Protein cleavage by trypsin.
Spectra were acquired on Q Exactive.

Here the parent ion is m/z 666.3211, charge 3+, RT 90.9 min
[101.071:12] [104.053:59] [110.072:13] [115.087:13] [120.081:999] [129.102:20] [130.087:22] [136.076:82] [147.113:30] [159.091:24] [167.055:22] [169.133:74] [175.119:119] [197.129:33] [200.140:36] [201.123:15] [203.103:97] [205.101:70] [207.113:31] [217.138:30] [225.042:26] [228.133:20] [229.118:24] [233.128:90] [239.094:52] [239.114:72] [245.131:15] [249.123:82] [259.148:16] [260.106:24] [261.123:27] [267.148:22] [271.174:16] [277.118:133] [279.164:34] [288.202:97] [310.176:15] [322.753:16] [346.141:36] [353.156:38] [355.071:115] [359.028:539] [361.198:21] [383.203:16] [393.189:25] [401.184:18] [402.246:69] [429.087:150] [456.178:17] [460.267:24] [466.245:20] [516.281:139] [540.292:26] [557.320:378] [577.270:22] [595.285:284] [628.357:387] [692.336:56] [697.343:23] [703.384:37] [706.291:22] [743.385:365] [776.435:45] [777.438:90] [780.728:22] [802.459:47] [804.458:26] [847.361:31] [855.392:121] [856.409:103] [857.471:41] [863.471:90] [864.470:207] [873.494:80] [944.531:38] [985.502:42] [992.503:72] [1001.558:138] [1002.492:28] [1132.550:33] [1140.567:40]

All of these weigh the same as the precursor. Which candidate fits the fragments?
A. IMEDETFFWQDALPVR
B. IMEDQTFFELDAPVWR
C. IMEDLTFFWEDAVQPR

Option B.

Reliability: near certain
Peak labels:
- 101.071: Imm-Q
- 104.053: Imm-M
- 120.081: Imm-F
- 159.091: Imm-W
- 175.119: y1
- 217.138: a2
- 245.131: b2
- 279.164: y4++
- 361.198: y2
- 460.267: y3
- 540.292: y4-NH3
- 557.320: y4
- 628.357: y5
- 743.385: y6
- 847.361: b7-H2O
- 985.502: y8
Probably mixed in: THNLEPYFESFINNLR, 3+, precursor 665.32. Ions: b2 239.114, y2 288.202, b3 353.156, y3 402.246, b4 466.245, b5 595.285, b6 692.336, y7 863.471